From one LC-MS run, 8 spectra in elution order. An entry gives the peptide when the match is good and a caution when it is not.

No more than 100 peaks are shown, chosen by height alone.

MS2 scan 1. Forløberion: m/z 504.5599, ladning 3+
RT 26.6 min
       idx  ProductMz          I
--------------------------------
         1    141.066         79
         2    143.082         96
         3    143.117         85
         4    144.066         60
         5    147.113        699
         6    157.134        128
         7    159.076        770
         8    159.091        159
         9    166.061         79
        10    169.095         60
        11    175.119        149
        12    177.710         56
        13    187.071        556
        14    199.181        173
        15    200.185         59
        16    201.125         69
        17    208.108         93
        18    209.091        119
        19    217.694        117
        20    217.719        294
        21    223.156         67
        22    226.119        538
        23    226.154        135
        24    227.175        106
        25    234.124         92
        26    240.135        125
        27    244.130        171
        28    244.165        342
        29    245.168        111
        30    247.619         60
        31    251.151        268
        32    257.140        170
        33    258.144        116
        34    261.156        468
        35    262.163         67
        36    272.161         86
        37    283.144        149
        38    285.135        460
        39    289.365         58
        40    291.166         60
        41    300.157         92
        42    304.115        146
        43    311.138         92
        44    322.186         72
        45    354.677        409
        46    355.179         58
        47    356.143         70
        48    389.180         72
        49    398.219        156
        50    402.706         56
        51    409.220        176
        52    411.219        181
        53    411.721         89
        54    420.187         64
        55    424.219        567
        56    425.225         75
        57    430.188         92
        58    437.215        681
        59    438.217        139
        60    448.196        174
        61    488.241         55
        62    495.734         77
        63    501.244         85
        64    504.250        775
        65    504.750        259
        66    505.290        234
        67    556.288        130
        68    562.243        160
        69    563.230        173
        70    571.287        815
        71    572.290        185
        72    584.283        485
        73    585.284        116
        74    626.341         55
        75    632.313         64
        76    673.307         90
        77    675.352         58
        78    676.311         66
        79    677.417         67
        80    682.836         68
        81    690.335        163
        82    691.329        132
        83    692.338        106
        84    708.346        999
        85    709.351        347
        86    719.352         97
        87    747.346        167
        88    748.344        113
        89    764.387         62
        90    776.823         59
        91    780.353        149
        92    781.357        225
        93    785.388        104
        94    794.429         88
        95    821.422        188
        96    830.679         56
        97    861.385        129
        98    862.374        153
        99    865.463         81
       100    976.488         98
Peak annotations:
- 147.113: y1
- 708.346: y6
- 354.677: y6^2
- 563.230: y9^2
- 227.175: b2
- 690.335: y6-H2O
- 199.181: a2
- 200.185: a2 isotope
- 355.179: y6^2 isotope
- 709.351: y6 isotope
Candidate peptides: {"ILC[Carbamidomethyl]EQC[Carbamidomethyl]MTSNQK": "likely"}
Likely co-fragmented peptide: DAIHFYNK (2+), giving b2 187.071, y2 261.156, b3 300.157, y3 424.219, b4 437.215, y4 571.287, b5 584.283, b6 747.346, b7 861.385

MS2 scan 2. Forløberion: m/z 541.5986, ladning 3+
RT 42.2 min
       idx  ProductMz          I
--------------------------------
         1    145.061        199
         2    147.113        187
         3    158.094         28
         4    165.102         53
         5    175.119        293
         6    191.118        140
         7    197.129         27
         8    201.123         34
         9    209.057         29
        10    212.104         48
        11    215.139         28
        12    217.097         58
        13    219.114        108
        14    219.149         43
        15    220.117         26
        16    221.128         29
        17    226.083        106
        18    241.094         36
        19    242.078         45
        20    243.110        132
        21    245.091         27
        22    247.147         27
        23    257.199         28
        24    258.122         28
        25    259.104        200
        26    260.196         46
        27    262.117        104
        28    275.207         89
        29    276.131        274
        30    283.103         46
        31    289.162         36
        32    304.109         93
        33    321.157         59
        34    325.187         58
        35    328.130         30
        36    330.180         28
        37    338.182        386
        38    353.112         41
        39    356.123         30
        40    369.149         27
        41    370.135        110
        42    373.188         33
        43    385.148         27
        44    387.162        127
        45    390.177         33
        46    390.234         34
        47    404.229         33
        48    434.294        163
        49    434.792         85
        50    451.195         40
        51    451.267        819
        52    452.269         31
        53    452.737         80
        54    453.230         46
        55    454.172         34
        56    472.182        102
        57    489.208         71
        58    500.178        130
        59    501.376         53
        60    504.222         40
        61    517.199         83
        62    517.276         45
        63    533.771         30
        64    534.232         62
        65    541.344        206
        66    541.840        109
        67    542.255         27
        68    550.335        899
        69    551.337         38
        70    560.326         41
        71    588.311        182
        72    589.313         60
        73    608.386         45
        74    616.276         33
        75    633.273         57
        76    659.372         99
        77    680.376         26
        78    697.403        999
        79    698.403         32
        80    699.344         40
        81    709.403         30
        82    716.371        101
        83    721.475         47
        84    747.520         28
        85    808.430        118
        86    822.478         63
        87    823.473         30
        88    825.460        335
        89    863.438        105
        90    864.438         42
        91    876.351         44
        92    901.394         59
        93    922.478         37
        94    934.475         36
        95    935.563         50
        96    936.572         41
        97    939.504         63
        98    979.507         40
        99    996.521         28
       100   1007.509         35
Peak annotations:
- 147.113: y1
- 275.207: y2
- 390.234: y3
- 901.394: y8
- 451.195: y8^2
- 262.117: b2
- 616.276: y11-NH3^2
- 245.091: b2-NH3
Candidate peptides: {"FNLTFVSHDGDDKK": "very likely"}
Likely co-fragmented peptide: SGNQFVLYR (2+), giving b2 145.061, y1 175.119, b3 259.104, y2 338.182, b4 387.162, y3 451.267, b5 534.232, y4 550.335, y5 697.403, y6 825.460, y7 939.504, y8 996.521

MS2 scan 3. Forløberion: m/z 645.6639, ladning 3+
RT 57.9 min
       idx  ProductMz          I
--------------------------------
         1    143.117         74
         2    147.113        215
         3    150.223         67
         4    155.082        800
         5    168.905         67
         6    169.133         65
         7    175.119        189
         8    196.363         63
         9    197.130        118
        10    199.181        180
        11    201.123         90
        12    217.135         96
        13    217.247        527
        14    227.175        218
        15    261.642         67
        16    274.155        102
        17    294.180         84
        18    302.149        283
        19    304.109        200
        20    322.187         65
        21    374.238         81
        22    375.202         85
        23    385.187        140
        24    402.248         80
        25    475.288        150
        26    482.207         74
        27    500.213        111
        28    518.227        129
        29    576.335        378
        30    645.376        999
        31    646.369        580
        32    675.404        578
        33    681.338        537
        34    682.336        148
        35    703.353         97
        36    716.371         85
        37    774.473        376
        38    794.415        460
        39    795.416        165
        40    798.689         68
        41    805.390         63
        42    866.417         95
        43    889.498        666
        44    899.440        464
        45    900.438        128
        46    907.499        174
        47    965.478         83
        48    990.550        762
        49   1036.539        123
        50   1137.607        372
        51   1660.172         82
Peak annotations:
- 147.113: y1
- 294.180: y2
- 899.440: y7
- 681.338: b5
- 794.415: b6
- 907.499: b7
- 1036.539: b8
- 682.336: b5 isotope
- 795.416: b6 isotope
- 900.438: y7 isotope
Candidate peptides: {"RVFYDILEPQNHEFK": "very likely"}
Likely co-fragmented peptide: GPFTDVVTTNLK (2+), giving b2 155.082, b3 302.149, y3 374.238, y4 475.288, y5 576.335, y6 675.404, y7 774.473, y8 889.498, y10 1137.607

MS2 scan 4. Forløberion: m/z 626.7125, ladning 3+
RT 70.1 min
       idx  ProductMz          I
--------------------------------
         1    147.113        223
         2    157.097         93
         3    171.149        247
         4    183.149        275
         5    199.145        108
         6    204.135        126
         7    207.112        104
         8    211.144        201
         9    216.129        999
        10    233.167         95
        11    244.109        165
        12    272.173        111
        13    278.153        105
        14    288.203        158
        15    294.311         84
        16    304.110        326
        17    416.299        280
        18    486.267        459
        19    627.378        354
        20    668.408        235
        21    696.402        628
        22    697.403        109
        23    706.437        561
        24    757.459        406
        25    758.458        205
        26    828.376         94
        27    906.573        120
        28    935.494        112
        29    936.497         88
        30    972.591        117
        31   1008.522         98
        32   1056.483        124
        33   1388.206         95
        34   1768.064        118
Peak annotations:
- 147.113: y1
- 204.135: y2
- 757.459: y7
- 972.591: y9
- 486.267: b4
- 696.402: b6
- 668.408: a6
- 697.403: b6 isotope
- 758.458: y7 isotope
Candidate peptides: {"DRTIPIPISKPPVFIGK": "very likely"}

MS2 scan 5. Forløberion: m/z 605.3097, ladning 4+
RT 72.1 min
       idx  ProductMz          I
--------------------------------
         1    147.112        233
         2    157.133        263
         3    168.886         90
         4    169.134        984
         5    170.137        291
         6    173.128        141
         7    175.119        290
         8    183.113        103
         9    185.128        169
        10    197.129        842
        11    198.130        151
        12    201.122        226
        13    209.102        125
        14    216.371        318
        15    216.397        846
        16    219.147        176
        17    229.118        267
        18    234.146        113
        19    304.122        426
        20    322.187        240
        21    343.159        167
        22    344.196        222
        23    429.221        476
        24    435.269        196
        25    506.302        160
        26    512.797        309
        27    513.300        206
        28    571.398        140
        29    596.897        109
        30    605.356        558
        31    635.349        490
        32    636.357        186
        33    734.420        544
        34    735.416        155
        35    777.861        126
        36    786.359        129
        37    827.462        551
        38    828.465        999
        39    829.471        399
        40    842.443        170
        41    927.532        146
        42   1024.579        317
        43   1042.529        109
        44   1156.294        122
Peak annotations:
- 175.119: y1
- 429.221: y6^2
- 786.359: y12^2
- 209.102: b2
- 322.187: b3
- 435.269: b4
- 506.302: b5
- 635.349: b6
- 734.420: b7
- 777.861: y12-NH3^2
- 343.159: internal IDN
- 636.357: b6 isotope
Candidate peptides: {"AHLLAEVIDNLEQDPEHYRR": "very likely"}

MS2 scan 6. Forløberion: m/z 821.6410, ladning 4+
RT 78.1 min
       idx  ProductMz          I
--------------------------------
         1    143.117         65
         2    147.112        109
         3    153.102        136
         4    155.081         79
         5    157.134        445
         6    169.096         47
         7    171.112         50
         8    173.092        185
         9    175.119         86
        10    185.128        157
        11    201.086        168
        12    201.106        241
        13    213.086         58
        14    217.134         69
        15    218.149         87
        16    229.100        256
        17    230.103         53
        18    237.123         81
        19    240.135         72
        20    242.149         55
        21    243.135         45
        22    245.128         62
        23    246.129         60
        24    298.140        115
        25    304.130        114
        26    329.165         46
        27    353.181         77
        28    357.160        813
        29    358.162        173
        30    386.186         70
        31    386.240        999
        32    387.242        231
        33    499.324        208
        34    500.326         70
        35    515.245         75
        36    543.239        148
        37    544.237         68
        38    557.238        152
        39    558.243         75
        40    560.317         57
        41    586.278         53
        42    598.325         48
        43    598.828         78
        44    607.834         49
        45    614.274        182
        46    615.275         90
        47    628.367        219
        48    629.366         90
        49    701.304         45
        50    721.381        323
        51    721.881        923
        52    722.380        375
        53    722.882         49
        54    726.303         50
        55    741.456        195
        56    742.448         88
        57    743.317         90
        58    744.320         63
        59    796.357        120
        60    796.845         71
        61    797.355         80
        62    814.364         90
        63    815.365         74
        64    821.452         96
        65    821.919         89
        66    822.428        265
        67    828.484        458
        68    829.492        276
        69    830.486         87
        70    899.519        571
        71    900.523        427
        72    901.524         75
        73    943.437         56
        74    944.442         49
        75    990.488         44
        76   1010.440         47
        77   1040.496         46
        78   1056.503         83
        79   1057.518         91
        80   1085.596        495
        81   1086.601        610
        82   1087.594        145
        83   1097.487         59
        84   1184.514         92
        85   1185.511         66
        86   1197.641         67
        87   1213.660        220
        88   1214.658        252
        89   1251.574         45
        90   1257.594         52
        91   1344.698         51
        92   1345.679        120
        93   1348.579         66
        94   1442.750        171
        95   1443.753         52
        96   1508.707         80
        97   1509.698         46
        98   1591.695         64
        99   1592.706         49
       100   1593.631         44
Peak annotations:
- 175.119: y1
- 560.317: y4
- 1010.440: y8
- 1097.487: y9
- 1184.514: y10
- 1591.695: y13
- 796.357: y13^2
- 185.128: b2
- 329.165: y5-H2O^2
- 1056.503: b9-NH3
- 157.134: a2
- 1185.511: y10 isotope
- 1592.706: y13 isotope
Candidate peptides: {"AIYDIERPDLITYEPFYSSGYDDKQER": "very likely"}

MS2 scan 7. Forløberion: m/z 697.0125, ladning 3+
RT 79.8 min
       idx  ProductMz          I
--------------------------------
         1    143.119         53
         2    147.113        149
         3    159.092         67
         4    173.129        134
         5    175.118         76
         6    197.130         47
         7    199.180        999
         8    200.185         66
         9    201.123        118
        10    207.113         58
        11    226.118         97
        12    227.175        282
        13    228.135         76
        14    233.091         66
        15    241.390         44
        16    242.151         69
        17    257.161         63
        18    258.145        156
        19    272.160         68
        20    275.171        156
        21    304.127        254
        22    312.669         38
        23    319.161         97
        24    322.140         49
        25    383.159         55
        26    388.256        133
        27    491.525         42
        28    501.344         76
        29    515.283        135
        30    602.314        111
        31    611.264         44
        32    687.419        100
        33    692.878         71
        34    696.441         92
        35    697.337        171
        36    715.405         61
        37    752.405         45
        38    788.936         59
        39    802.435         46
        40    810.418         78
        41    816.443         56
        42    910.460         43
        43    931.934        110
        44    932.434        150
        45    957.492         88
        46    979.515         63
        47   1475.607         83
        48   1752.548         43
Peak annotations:
- 147.113: y1
- 275.171: y2
- 388.256: y3
- 501.344: y4
- 687.419: y5
- 931.934: y16^2
- 227.175: b2
- 257.161: y2-H2O
- 258.145: y2-NH3
- 199.180: a2
- 242.151: internal LQ
- 159.092: imm(W)
- 200.185: a2 isotope
- 932.434: y16^2 isotope
Candidate peptides: {"LIFSGDEHDSSVDWLLQK": "very likely"}

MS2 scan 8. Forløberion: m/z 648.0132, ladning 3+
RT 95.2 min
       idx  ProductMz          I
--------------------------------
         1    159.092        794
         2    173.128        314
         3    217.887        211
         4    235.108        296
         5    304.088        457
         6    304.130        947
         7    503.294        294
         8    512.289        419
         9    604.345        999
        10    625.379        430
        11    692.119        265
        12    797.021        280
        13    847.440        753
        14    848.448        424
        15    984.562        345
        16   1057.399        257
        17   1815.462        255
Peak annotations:
- 503.294: y4
- 604.345: y5
- 847.440: y7
- 512.289: b5
- 625.379: b6
- 159.092: imm(W)
- 848.448: y7 isotope
Candidate peptides: {"IPVMALIGNDAGWTQISR": "very likely"}

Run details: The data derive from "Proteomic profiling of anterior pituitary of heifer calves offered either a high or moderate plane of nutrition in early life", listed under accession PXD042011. Sample source (organism): Bos taurus. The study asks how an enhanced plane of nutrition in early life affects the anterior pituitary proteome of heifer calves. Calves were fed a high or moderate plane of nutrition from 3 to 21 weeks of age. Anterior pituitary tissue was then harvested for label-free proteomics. The protein sample was treated with trypsin for digestion. Acquisition: HCD on Q Exactive HF.